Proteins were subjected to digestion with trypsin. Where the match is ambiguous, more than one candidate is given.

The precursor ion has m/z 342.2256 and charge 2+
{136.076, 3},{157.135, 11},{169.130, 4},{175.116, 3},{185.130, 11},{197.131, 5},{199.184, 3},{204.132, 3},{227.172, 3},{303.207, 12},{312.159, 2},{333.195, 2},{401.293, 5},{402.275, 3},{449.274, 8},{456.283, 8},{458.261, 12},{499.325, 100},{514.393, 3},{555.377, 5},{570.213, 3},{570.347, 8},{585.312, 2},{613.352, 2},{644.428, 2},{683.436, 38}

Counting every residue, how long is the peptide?
Residues: 7.

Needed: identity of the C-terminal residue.
Lysine [K].

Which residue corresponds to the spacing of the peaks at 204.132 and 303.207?
The observed gap, 99.075, agrees with the residue mass of valine (V), 99.068.

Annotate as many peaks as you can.
204.132 (y2 +GK), 303.207 (y3 +V), 402.275 (y4 +V), 499.325 (y5 +P), 185.130 (b2 +LA), 157.135 (a2), 197.131 (internal PV)

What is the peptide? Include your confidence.
1. LAPVVGK, probable, 85%